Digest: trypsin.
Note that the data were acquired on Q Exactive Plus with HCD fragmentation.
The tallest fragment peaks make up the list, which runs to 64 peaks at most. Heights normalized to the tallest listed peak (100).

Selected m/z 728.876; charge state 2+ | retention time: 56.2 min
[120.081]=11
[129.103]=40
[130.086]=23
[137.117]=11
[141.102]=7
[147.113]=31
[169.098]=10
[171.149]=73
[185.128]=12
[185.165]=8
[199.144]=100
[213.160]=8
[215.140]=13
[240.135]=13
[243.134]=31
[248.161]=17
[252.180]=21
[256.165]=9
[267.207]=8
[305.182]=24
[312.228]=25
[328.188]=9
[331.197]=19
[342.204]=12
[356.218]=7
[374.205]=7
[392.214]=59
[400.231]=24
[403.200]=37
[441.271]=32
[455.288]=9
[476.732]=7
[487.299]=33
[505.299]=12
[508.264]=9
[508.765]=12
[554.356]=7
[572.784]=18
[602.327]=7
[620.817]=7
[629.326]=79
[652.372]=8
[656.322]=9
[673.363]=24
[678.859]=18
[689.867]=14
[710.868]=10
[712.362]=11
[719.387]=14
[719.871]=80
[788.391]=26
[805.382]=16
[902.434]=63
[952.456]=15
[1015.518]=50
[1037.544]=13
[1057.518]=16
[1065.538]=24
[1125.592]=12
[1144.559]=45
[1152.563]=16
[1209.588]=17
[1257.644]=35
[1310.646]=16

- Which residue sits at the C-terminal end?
  Lysine [K].

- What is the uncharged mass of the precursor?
  The calculation (m/z − 1.00728) × 2 returns 1455.737 Da.

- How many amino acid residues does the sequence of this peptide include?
  It contains 12 residues.

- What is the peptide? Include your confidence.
  RKDEFEFISGTK - firm, 99%

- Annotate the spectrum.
  719.871 = parent-H2O 2+; 392.214 = y4; 129.103 = y1-H2O; 403.200 = b6 2+; 147.113 = y1; 305.182 = y3; 400.231 = b3; 1065.538 = b8; 130.086 = y1-NH3; 1209.588 = b10; 248.161 = y2; 1057.518 = y9; 805.382 = b6; 1310.646 = b11; 1152.563 = b9; 952.456 = b7; 1037.544 = a8; 505.299 = y5; 120.081 = Imm-F; 652.372 = y6; 476.732 = b7 2+; 374.205 = y4-H2O
Likely co-fragmented peptide: VVIELNDADRPSK, 2+, precursor 728.40. Ions: 199.144 = b2; 312.228 = b3; 331.197 = y3; 441.271 = b4; 487.299 = y4; 554.356 = b5; 602.327 = y5; 673.363 = y6; 788.391 = y7; 902.434 = y8; 1015.518 = y9; 1125.592 = b10; 1144.559 = y10; 1257.644 = y11